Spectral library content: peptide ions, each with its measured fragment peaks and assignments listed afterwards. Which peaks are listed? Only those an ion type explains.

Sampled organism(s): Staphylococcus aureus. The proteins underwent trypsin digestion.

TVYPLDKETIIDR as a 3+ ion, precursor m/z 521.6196
136.0757, 43.36 (immonium Y); 173.1286, 100.00 (a2); 175.1191, 24.29 (y1); 183.1493, 12.93 (int(PL-CO)); 187.1442, 25.85 (int(TI-CO));
197.1282, 3.18 (int(TI-H2O)); 201.1232, 28.49 (b2); 211.1442, 5.54 (int(PL)); 215.1390, 5.25 (int(TI)); 233.1281, 7.38 (int(YP-CO));
244.1294, 5.40 (int(DK)); 261.1225, 8.36 (int(YP)); 326.1723, 9.16 (int(PLD)); 403.2307, 8.26 (y3); 489.2357, 3.71 (int(YPLD));
495.2681, 4.85 (y8^2+); 516.3168, 8.50 (y4); 551.8071, 7.06 (y9^2+); 591.3321, 3.51 (y10-H2O^2+); 600.3352, 43.65 (y10^2+);
617.3637, 11.93 (y5); 672.8617, 5.01 (y11-H2O^2+); 673.3625, 5.13 (y11-H2O^2+ M+1); 681.8677, 25.12 (y11^2+); 746.3997, 16.48 (y6);
874.4980, 10.39 (y7); 989.5280, 15.73 (y8); 1102.6118, 9.50 (y9)
Confidence: very strong, 99%